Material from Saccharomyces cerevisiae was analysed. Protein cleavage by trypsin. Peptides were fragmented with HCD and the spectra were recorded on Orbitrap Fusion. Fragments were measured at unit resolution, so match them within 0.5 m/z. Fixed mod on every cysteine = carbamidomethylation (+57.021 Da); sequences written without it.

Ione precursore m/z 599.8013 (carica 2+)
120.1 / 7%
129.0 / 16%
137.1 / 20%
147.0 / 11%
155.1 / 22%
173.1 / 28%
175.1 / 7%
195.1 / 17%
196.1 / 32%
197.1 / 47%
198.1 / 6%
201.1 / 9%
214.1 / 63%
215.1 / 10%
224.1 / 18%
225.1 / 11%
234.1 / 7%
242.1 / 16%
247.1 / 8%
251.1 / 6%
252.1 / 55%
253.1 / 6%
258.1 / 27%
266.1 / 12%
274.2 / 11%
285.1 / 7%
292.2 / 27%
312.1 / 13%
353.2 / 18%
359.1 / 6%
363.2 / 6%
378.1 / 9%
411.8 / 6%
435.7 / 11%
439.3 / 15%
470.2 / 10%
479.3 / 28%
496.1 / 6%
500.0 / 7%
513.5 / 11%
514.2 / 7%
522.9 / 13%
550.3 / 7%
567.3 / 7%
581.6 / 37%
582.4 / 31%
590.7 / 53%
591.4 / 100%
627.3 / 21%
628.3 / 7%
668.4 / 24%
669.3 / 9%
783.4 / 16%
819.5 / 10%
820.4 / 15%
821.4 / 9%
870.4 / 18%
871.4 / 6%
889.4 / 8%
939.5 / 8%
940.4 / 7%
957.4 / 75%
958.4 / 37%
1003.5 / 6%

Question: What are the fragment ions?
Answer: 120.1 [immonium F], 137.1 [y1-H2O], 155.1 [y1], 214.1 [a2], 224.1 [b2-H2O], 242.1 [b2], 274.2 [y2-H2O], 292.2 [y2], 312.1 [b3-NH3], 435.7 [y7^2], 439.3 [y3], 479.3 [y8^2], 514.2 [b5-NH3], 522.9 [b9^2], 550.3 [y4-NH3], 567.3 [y4], 590.7 [parent-H2O^2], 668.4 [y5], 669.3 [y5+i], 783.4 [y6], 870.4 [y7], 871.4 [y7+i], 889.4 [b8-H2O], 957.4 [y8], 958.4 [y8+i]

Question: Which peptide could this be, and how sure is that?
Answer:
#1 QISSDTQFHK(+8.01) | 0.99

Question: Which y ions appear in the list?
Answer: y1, y2, y3, y4, y5, y6, y7 and y8.

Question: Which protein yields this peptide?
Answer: Acyl carrier protein, mitochondrial (ACP1, P32463), residues 67 to 76.

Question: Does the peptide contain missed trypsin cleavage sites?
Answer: None were missed.